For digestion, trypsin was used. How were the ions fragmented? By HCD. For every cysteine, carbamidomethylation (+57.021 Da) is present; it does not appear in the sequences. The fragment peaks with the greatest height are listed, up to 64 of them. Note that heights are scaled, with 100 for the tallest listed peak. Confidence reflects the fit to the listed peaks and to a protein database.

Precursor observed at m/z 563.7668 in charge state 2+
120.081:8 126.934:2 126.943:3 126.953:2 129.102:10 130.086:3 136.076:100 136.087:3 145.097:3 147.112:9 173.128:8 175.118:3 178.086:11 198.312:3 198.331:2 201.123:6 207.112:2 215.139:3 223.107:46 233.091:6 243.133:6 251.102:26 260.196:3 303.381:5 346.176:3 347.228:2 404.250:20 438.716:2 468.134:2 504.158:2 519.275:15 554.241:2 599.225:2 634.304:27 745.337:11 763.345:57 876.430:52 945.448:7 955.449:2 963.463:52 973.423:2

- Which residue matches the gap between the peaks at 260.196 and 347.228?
  For a gap of 87.032, the match is serine (S), with residue mass 87.032.

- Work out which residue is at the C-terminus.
  K, lysine.

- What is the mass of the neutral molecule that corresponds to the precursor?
  1125.519 Da, from (m/z − 1.00728) × 2.

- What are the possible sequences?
  * YSIEDDGSLK (confident)

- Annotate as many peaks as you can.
  y1 at 147.112; y2 at 260.196; y3 at 347.228; y4 at 404.250; y5 at 519.275; y6 at 634.304; y7 at 763.345; y8 at 876.430; y8²⁺ at 438.716; y9 at 963.463; b2 at 251.102; y1-H2O at 129.102; y1-NH3 at 130.086; y7-H2O at 745.337; y9-H2O at 945.448; b2-H2O at 233.091; b3-H2O at 346.176; a2 at 223.107; internal SI-CO at 173.128; internal SI at 201.123; internal IE-CO at 215.139; internal IE at 243.133; imm. Y at 136.076

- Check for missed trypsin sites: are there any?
  There are none.

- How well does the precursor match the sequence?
  The m/z calculates to 563.7668, so the error is +0.1 ppm.

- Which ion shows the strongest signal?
  Ion imm. Y is the peak at m/z 136.076: the immonium ion of tyrosine.

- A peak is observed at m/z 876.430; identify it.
  That peak, m/z 876.430, is y8: the last 8 residues (IEDDGSLK), charge 1+.